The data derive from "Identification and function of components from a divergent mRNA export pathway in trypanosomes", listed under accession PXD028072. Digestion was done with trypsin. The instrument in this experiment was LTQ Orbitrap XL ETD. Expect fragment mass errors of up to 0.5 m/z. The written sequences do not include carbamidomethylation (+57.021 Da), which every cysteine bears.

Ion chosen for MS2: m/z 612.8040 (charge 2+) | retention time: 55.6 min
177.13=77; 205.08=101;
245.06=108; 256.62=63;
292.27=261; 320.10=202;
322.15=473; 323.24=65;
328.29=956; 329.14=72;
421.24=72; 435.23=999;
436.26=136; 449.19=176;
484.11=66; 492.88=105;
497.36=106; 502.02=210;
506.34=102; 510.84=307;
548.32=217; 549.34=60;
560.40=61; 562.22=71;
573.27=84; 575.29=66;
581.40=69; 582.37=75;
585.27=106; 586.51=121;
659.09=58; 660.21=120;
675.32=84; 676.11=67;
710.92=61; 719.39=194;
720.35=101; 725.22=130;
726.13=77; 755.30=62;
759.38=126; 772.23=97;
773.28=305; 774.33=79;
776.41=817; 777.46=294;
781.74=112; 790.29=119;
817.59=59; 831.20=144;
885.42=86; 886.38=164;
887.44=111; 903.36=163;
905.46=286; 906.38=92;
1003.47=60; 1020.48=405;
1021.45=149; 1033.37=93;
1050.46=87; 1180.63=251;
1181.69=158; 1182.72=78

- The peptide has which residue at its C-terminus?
  Arginine (R).

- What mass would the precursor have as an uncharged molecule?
  1223.593 Da, found by subtracting 1.00728 from the m/z and multiplying the difference by 2.

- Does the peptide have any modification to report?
  Modifications to report: none.

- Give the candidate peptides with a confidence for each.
  GFDEGNGLLFR
ID confidence: 99%

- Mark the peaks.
    177.13 a2
  205.08 b2
  320.10 b3
  322.15 y2
  421.24 a4
  435.23 y3
  436.26 y3 13C
  449.19 b4
  510.84 y9²⁺
  548.32 y4
  549.34 y4 13C
  575.29 y10-H2O²⁺
  659.09 b7-H2O
  660.21 b7-NH3
  719.39 y6
  720.35 y6 13C
  759.38 y7-NH3
  772.23 b8-H2O
  773.28 b8-NH3
  774.33 b8-NH3 13C
  776.41 y7
  777.46 y7 13C
  790.29 b8
  885.42 b9-H2O
  886.38 b9-NH3
  903.36 b9
  905.46 y8
  906.38 y8 13C
  1003.47 y9-NH3
  1020.48 y9
  1021.45 y9 13C
  1033.37 b10-NH3
  1050.46 b10